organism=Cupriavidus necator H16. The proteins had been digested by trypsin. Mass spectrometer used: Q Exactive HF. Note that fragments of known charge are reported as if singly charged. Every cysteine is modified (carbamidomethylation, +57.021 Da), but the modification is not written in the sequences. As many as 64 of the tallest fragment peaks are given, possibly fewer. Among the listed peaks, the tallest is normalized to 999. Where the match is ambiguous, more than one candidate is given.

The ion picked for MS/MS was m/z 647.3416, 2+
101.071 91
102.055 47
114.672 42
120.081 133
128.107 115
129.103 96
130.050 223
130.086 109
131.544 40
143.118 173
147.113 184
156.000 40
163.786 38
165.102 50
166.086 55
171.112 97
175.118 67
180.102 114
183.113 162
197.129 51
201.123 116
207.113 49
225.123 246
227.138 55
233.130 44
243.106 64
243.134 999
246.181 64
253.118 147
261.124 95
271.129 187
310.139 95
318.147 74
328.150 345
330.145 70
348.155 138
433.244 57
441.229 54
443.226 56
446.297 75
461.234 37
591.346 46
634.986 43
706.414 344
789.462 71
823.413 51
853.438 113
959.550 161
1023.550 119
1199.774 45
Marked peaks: {"a2": 243.13, "b3": 328.15, "y6": 706.41, "a1": 130.05, "b2": 271.13, "y1": 147.11, "int(IG-CO)": 143.12, "int(SI-H2O)": 183.11, "y9-CH4SO": 959.55, "b2-H2O": 253.12, "int(PYS)": 348.16, "y9": 1023.55, "int(SI)": 201.12, "y7": 853.44, "y1-NH3": 130.09, "int(IG)": 171.11, "y1-H2O": 129.10, "int(PY)": 261.12, "b3-H2O": 310.14, "y4": 446.30, "int(GLM(ox))": 318.15, "int(PYS-H2O)": 330.15, "y2": 246.18, "b4": 441.23, "y5-H2O": 591.35, "int(PY-CO)": 233.13}
ID: (ac)-DIGLM(ox)PYSIVK
Probability: 0.80
Precursor neutral mass: 1292.669 Da